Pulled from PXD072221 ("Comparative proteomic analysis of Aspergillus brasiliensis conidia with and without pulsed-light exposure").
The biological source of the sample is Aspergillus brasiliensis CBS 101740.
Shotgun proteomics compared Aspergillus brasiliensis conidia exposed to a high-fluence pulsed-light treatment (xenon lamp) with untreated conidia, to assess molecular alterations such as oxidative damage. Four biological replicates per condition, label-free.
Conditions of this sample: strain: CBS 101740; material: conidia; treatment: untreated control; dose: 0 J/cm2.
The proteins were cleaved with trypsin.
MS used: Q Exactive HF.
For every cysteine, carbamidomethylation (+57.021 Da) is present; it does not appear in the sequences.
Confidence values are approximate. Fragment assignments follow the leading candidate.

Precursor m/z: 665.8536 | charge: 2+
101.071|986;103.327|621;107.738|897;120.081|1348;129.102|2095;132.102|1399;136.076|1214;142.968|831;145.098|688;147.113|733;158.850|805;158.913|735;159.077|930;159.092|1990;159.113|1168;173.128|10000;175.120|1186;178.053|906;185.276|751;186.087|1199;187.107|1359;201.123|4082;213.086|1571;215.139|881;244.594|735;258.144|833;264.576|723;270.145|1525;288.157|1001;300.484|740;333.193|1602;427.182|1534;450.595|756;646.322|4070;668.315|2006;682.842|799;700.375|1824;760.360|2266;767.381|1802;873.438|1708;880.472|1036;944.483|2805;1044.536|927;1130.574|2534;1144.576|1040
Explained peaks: [(147.113, "y1 +K"), (333.193, "y2 +W"), (646.322, "y5 +PTD"), (760.360, "y6 +N"), (873.438, "y7 +L"), (944.483, "y8 +A"), (1130.574, "y10 +SV"), (201.123, "b2 +TV"), (288.157, "b3 +S"), (129.102, "y1-H2O"), (270.145, "b3-H2O"), (173.128, "a2"), (159.113, "int(VS-CO)"), (187.107, "int(VS)"), (258.144, "int(SVA)"), (159.092, "Imm-W")]
ID: TVSVALNPTDWK
Posterior probability: 0.99
Modified residues: none
Calculated monoisotopic mass: 1329.6929 Da
Precursor error: -0.2 ppm
Share of listed intensity explained: 56%
Observed mass: 1329.693 Da